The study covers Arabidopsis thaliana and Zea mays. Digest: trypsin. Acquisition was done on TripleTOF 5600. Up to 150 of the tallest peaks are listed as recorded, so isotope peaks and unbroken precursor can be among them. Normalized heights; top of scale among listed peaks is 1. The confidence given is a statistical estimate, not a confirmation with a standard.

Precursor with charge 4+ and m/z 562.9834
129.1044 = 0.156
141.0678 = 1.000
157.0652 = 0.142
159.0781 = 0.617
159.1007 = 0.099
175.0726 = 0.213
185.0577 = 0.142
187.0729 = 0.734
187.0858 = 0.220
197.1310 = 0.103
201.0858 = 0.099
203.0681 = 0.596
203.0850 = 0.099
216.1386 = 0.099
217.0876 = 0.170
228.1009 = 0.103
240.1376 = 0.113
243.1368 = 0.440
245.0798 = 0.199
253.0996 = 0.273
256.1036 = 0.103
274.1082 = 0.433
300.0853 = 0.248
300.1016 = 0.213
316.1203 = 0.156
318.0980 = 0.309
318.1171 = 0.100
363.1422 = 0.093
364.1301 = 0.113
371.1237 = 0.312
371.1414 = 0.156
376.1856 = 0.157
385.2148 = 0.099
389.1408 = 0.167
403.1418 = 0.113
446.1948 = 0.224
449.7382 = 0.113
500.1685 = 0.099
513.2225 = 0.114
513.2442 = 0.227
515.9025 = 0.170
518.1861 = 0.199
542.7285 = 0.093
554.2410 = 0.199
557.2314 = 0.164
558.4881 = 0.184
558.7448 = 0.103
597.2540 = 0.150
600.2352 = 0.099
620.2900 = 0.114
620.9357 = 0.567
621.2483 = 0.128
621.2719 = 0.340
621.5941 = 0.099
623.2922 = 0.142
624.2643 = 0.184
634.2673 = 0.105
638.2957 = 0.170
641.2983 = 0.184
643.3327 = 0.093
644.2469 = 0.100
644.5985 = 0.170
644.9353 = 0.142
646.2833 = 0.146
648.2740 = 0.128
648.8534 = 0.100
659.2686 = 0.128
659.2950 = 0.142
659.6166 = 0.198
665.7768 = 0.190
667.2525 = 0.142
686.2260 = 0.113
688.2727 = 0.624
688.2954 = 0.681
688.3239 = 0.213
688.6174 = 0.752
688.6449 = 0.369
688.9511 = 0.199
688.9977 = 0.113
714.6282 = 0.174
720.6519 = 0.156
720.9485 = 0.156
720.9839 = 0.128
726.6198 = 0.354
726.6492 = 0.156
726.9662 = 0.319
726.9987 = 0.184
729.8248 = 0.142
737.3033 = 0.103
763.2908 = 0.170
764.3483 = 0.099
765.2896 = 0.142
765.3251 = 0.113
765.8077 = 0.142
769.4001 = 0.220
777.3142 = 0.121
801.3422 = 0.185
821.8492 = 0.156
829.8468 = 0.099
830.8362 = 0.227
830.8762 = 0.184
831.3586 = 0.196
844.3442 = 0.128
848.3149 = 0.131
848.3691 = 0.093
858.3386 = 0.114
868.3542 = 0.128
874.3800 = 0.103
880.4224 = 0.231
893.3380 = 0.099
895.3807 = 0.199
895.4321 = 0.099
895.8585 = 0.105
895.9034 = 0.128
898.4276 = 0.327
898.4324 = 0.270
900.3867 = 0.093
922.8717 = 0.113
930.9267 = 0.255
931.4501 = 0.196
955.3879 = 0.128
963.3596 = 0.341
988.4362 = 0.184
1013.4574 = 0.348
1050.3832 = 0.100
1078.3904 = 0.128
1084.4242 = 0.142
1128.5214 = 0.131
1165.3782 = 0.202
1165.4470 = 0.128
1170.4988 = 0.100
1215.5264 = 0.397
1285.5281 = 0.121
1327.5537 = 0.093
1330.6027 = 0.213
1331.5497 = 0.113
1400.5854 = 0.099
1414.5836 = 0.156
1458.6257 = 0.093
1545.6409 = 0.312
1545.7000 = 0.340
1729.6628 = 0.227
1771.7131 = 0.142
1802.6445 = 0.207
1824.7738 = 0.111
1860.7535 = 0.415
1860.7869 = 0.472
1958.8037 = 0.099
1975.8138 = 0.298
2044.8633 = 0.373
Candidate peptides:
1. ADSDAEDSKDSDDEKQHDEL, firm, 99%
Elemental formula: C87H133N25O45
Precursor error: +7.0 ppm
Explained intensity: 53%
Backbone bonds with an ion: 17 of 19
From protein: Calreticulin (CRT1, Q43712)
Protein's organism: Zea mays
Stretches of unproven order: D18-L20
Marked peaks: {"376.1856": "y3", "513.2225": "y4", "641.2983": "y5", "769.4001": "y6", "898.4276": "y7", "449.7382": "y7^2+", "1013.4574": "y8", "1128.5214": "y9", "1215.5264": "y10", "1330.6027": "y11", "665.7768": "y11^2+", "1458.6257": "y12", "729.8248": "y12^2+", "1545.6409": "y13", "515.9025": "y13^3+", "830.8362": "y14^2+", "554.2410": "y14^3+", "895.3807": "y15^2+", "597.2540": "y15^3+", "1860.7869": "y16", "930.9267": "y16^2+", "620.9357": "y16^3+", "1975.8138": "y17", "988.4362": "y17^2+", "659.2686": "y17^3+", "688.2727": "y18^3+", "726.6198": "y19^3+", "187.0729": "b2", "274.1082": "b3", "389.1408": "b4", "243.1368": "y2-18", "623.2922": "y5-18", "624.2643": "y5-17", "880.4224": "y7-18", "764.3483": "y13-18^2+", "821.8492": "y14-18^2+", "1771.7131": "y15-18", "1958.8037": "y17-17", "2044.8633": "y18-18", "256.1036": "b3-18", "371.1237": "b4-18", "686.2260": "b7-18", "667.2525": "b13-18^2+", "1050.3832": "b19-18^2+", "159.0781": "a2", "558.4881": "precursor-18^4+", "558.7448": "precursor-17^4+", "175.0726": "DS-28 internal", "185.0577": "DS-18 internal", "201.0858": "AE internal", "203.0681": "DS internal", "216.1386": "SK internal", "217.0876": "ED-28 internal", "245.0798": "ED internal", "253.0996": "HD internal", "300.0853": "DSD-18 internal", "316.1203": "DAE internal", "318.0980": "DSD internal", "446.1948": "DSKD internal", "621.2719": "y16^3+ isotope", "688.6174": "y18^3+ isotope", "688.9511": "y18^3+ 2nd isotope", "726.9662": "y19^3+ isotope"}